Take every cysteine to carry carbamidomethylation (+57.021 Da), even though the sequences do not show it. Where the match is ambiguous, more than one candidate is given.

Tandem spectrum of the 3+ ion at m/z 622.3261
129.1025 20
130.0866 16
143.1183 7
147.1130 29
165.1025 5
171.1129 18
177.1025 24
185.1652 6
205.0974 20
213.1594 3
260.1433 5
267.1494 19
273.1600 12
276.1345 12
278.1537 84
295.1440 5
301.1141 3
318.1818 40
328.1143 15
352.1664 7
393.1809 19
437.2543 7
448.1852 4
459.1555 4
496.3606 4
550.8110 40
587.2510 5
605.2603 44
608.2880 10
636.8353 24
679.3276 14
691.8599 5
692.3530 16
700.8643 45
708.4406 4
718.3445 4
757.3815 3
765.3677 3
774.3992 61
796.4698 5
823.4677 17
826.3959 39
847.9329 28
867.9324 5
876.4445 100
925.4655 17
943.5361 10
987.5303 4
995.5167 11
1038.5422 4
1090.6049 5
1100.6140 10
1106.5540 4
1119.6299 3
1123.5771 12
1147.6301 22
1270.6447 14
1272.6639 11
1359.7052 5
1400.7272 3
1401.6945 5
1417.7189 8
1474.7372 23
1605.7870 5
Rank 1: IGFFQGDIRLLPDDMK
How sure: firm
Modified residues: none
Molecular formula: C85H133N21O24S
Precursor error: +0.6 ppm
Matched intensity: 72%
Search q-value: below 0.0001
Taxon: Mus musculus
Precursor neutral mass: 1863.956 Da
Order not shown by the fragments: G6-D7, R9-L10, P12-D13
Matched peaks:
- 129.1025: y_1-H2O
- 130.0866: y_1-NH3
- 143.1183: a_2
- 147.1130: y_1
- 171.1129: b_2
- 260.1433: y_2-H2O
- 267.1494: internal FF-CO
- 276.1345: internal FQ
- 278.1537: y_2
- 295.1440: internal FF
- 301.1141: internal QGD
- 318.1818: b_3
- 328.1143: internal PDD
- 352.1664: internal GFF
- 393.1809: y_3
- 448.1852: internal FQGD
- 459.1555: internal PDDM
- 496.3606: internal IRLL
- 550.8110: y_9 2+
- 587.2510: y_5-H2O
- 605.2603: y_5
- 636.8353: y_11 2+
- 691.8599: y_12-H2O 2+
- 692.3530: y_12-NH3 2+
- 700.8643: y_12 2+
- 718.3445: y_6
- 774.3992: y_13 2+
- 847.9329: y_14 2+
- 867.9324: y_15-NH3 2+
- 876.4445: y_15 2+
- 987.5303: y_8
- 1100.6140: y_9
- 1119.6299: a_10
- 1147.6301: b_10
- 1272.6639: y_11
- 1400.7272: y_12
Likely co-fragmented peptide: GFLVFAGCLMK, charge 2, m/z 621.82; its peaks: b_2 205.0974, y_5 608.2880, y_6 679.3276, y_7 826.3959, y_8 925.4655, y_9 1038.5422

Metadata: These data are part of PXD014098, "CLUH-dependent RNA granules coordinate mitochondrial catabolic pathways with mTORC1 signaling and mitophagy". Taxonomy: Mus musculus. Conditions of this sample: material: primary hepatocytes; genotype: liver-specific Cluh knockout. Digested with trypsin. Fragment spectra were generated by HCD and measured on Q Exactive.